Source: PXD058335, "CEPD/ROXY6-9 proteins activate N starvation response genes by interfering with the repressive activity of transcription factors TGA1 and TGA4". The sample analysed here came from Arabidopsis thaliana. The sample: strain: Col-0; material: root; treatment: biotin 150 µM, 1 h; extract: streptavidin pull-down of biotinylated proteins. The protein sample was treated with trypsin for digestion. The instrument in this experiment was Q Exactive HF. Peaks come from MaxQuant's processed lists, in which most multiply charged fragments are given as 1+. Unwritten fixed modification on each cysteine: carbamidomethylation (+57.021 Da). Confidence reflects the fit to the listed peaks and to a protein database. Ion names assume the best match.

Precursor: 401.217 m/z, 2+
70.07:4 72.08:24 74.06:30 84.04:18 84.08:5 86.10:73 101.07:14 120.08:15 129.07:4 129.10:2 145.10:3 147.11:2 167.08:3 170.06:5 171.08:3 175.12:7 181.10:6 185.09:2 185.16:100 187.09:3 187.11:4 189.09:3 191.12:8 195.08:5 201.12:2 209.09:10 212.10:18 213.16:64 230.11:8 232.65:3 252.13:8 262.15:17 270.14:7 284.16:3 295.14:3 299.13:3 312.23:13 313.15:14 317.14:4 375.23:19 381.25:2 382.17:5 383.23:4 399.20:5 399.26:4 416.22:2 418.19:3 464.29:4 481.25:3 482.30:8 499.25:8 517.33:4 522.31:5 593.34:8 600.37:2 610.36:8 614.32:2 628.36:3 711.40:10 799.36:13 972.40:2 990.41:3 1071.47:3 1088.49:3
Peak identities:
mz,ion
175.12,y1 +R
262.15,y2 +S
375.23,y3 +I
522.31,y4 +F
593.34,y5 +A
209.09,b2 +(-17.03)-QP
84.04,a1
181.10,a2
252.13,a3
70.07,Imm-P
86.10,Imm-L/I
101.07,Imm-Q
120.08,Imm-F
Potential peptides:
#1 (-17.03)-QPAFISR [98%]
PTMs: cyclisation to pyroglutamate on the N-terminus
Molecular formula: C37H56N10O10
Theoretical neutral mass: 800.4181 Da
Share of listed intensity explained: 31%
Bonds covered: 5 of 6
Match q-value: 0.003
Order not shown by the fragments: Q1-P2